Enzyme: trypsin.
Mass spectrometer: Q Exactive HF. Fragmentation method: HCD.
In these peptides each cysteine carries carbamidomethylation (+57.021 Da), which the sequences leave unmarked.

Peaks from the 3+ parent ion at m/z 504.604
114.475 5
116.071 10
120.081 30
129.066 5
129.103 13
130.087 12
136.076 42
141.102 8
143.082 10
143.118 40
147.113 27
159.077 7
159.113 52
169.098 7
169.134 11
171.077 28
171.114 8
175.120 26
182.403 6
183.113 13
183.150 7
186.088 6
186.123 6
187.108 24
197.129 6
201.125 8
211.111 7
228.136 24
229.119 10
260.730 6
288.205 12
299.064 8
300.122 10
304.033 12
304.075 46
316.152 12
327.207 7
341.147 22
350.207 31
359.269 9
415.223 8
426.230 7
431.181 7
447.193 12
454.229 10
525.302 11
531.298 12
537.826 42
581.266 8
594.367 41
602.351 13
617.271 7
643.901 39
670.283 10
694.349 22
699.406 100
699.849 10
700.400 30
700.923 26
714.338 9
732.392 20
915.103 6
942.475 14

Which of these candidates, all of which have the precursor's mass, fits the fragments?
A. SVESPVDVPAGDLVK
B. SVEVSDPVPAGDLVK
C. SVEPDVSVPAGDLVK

It is B, SVEVSDPVPAGDLVK. Tally of matched b and y ions: 8 for A, 10 for B and 8 for C.

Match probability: 99%
Peak annotations: 147.113 [y1+], 359.269 [y3+], 602.351 [y6+], 699.406 [y7+], 350.207 [y7++], 187.108 [b2+], 316.152 [b3+], 415.223 [b4+], 617.271 [b6+], 714.338 [b7+], 129.103 [y1-H2O+], 130.087 [y1-NH3+], 169.098 [b2-H2O+], 159.113 [a2+], 300.122 [SDP internal], 341.147 [PAGD internal], 431.181 [EVSD internal], 454.229 [PAGDL internal]